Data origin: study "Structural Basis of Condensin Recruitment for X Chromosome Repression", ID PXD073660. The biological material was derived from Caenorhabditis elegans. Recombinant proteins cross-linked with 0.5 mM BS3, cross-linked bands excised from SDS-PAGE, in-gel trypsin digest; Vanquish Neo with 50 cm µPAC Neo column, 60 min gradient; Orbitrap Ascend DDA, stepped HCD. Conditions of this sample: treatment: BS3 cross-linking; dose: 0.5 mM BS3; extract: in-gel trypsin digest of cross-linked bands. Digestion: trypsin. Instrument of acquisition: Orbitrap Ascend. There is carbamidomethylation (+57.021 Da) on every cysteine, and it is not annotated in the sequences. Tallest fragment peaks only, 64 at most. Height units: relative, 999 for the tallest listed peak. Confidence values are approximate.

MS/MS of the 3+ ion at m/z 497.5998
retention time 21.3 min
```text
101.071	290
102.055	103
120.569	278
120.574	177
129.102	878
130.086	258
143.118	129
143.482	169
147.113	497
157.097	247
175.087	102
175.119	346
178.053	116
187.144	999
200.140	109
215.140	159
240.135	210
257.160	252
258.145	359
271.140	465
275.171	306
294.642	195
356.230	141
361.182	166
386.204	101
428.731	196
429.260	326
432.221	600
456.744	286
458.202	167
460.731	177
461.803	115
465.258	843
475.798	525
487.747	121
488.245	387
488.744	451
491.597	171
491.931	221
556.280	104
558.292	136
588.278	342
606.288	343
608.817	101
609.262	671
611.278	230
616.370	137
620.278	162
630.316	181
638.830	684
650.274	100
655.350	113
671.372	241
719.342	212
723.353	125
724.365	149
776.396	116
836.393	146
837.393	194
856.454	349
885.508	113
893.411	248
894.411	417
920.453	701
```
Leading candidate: TIKKDEGIW[+15.9949]EQK, 40%; other, 60%
Labelled peaks: {"immonium Q": 101.071, "immonium E": 102.055, "y(1)-H2O+": 129.102, "y(1)-NH3+": 130.086, "y(1)+": 147.113, "a(2)+": 187.144, "b(2)+": 215.140, "y(2)-H2O+": 257.160, "y(2)-NH3+": 258.145, "y(2)+": 275.171, "y(4)-H2O++": 294.642, "y(3)-H2O+": 386.204, "precursor-H2O+++": 491.597, "precursor-NH3+++": 491.931, "y(4)-H2O+": 588.278, "y(4)+": 606.288, "b(10)++": 608.817, "y(10)-NH3++": 630.316, "y(10)++": 638.830, "y(6)+": 776.396, "b(8)+": 885.508}